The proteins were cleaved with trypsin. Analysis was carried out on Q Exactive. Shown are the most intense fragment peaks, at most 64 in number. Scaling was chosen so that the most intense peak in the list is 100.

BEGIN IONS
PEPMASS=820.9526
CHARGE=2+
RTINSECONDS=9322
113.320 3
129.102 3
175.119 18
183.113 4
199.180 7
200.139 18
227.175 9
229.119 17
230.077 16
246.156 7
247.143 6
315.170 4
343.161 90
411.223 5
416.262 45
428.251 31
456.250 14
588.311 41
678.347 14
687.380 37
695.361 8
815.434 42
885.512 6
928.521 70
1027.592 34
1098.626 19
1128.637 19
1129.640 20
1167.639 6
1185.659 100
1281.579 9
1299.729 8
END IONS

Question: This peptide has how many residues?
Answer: 16 residues.

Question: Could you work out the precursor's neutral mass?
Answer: 1639.891 Da, i.e. (m/z − 1.00728) × 2.

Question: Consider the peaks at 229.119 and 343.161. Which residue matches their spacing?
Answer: Gap of 114.042 observed, consistent with residue mass 114.043 for asparagine (N).

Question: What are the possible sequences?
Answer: IDNIGTVLQVGDGIAR
Match confidence: near certain
Alternative assignments: none close

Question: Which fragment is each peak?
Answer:
175.119  y1
229.119  b2
230.077  internal DN
246.156  y2
315.170  a3
343.161  b3
416.262  y4
428.251  a4
456.250  b4
588.311  y6
687.380  y7
815.434  y8
928.521  y9
1027.592  y10
1128.637  y11
1129.640  y11 isotope
1167.639  y12-H2O
1185.659  y12